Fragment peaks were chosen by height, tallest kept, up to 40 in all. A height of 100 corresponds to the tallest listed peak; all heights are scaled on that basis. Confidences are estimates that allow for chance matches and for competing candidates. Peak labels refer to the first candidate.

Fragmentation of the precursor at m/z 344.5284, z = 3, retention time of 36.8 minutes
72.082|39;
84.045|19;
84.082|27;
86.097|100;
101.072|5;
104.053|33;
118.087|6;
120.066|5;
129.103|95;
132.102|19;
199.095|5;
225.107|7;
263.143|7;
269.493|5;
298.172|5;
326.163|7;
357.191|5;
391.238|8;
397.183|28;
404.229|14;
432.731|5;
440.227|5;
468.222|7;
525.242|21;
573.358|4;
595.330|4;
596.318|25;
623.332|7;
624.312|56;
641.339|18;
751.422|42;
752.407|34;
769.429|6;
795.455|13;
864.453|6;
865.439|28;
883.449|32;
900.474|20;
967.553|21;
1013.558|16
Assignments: {"132.102": "y1+", "263.143": "y2+", "391.238": "y3+", "641.339": "b6+", "769.429": "b7+", "900.474": "b8+", "397.183": "b3-NH3+", "199.095": "b3-NH3++", "468.222": "b4-NH3+", "525.242": "b5-NH3+", "623.332": "b6-H2O+", "624.312": "b6-NH3+", "751.422": "b7-H2O+", "752.407": "b7-NH3+", "883.449": "b8-NH3+", "101.072": "a1+", "357.191": "internal-ERA", "72.082": "immonium V", "84.045": "immonium E-H2O", "84.082": "immonium K-NH3", "86.097": "immonium L/I", "104.053": "immonium M"}
Sequence: QERAGVKMI
P(correct): 0.90
Mods: none
Formula: C43H78N14O13S
Theoretical neutral mass: 1030.5593 Da
Matched intensity: 66%
Bond coverage: 3 of 8
Protein match: Far upstream element-binding protein 2 (KHSRP, Q92945)
Species: Homo sapiens
Neutral mass: 1030.563 Da

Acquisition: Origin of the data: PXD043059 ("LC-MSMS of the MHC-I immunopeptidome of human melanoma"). Source organism: Homo sapiens. Experimental condition: extract: MHC class I immunoprecipitated peptides. These peptides were analyzed without prior protease digestion. The spectra were recorded on orbitrap.